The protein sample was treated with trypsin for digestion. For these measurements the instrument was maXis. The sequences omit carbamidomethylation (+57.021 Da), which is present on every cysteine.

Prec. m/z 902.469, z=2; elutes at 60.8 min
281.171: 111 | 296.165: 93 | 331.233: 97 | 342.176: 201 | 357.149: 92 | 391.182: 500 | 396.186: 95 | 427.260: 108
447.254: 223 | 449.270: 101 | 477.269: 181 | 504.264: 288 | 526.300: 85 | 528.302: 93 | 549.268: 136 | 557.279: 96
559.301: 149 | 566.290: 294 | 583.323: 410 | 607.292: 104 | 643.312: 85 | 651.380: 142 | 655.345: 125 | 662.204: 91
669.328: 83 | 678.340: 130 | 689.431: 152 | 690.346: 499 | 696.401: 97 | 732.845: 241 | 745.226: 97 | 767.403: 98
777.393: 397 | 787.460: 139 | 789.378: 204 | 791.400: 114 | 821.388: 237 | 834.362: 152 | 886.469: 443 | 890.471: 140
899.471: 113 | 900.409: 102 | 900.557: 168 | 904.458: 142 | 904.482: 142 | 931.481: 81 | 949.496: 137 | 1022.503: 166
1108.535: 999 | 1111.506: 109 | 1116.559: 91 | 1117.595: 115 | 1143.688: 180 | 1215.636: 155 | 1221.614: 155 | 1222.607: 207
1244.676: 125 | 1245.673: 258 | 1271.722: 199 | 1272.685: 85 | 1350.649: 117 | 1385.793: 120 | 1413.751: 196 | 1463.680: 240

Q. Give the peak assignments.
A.
| m/z | ion |
|---|---|
| 391.18 | y3 |
| 504.26 | y4 |
| 690.35 | y5 |
| 821.39 | y6 |
| 1108.54 | y9 |
| 1221.61 | y10 |
| 789.38 | y13^2+ |
| 583.32 | b5 |
| 696.40 | b6 |
| 1413.75 | b12 |
| 566.29 | b5-NH3 |
| 342.18 | int(LNN) |
| 357.15 | int(NNQ) |

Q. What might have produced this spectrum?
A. {"ILNNQLSSLMWIDEK": "firm, 99%"}

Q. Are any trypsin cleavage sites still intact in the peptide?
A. No site was missed.

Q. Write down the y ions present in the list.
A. y3, y4, y5, y6, y9, y10 and y13.

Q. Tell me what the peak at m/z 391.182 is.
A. m/z 391.182 is identified as y3, representing the last 3 residues (DEK), charge 1+.

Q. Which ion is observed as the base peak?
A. The signal at m/z 1108.535 is annotated y9: the last 9 residues (SSLMWIDEK), charge 1+.